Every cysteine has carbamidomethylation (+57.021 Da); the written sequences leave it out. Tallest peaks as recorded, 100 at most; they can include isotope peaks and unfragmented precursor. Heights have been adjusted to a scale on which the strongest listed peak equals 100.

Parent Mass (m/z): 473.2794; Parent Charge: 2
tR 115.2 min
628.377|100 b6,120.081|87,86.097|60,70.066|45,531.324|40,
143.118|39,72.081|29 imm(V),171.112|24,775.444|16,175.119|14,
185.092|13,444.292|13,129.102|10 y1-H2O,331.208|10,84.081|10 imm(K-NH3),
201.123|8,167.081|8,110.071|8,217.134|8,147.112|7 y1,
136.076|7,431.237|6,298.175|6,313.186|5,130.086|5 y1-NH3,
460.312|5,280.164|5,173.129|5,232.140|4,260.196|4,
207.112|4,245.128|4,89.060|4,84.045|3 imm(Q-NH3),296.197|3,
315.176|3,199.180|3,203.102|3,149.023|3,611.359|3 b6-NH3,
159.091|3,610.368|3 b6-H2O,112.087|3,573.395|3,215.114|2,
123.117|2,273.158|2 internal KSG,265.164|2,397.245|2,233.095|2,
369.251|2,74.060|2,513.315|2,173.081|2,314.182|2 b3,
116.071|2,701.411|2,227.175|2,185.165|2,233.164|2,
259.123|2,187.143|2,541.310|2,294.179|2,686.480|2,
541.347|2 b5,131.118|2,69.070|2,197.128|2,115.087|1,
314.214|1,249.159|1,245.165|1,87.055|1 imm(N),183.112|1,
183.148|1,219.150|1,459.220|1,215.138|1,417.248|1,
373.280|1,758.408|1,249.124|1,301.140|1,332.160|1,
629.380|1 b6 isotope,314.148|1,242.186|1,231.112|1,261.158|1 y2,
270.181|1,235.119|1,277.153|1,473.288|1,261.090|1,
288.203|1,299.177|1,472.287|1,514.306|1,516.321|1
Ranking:
* KQGVKSGNK (very low, 35%)
Precursor neutral mass: 944.544 Da

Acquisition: Material from Schistosoma mansoni was analysed. Recorded for this sample: material: male head; time: adult, 45 days after mouse infection; sex: male. Enzyme: trypsin.